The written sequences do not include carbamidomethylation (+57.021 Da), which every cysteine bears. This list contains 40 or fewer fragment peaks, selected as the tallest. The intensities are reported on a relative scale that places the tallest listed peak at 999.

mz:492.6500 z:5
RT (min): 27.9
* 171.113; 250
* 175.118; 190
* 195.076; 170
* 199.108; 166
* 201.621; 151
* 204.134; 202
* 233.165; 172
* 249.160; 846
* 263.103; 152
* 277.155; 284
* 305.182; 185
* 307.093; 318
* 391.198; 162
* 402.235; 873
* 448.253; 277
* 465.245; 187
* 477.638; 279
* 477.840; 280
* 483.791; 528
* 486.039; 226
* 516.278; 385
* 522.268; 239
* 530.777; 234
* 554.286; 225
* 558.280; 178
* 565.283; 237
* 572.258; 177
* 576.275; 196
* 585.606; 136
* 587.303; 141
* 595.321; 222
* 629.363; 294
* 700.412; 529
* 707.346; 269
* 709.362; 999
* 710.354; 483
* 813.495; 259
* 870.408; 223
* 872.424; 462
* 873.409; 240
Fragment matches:
- 204.134: y2
- 305.182: y3
- 402.235: y4
- 201.621: y4^2
- 516.278: y5
- 629.363: y6
- 465.245: y8^2
- 522.268: y9^2
- 554.286: y14^3
- 195.076: b2-NH3
- 391.198: int. INY
- 572.258: int. PEHAH
Rank 1: NPEHAHLFNDKINYHINPTGK 90%
Mods: none; Elemental formula: C110H163N33O32; Calculated monoisotopic mass: 2458.2142 Da; Error: -0.2 ppm; Backbone bonds with an ion: 8 of 20; Protein match: S-adenosylmethionine synthase (metK, A5FJU1); Location: 220-240; Precursor neutral mass: 2458.214 Da

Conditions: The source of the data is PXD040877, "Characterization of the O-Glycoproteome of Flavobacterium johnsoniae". Organism of origin: Flavobacterium johnsoniae UW101. Sample details: strain: UW101; extract: SDS-PAGE gel bands, trypsin digest. The digestion used trypsin. These spectra were measured on Orbitrap Fusion Lumos.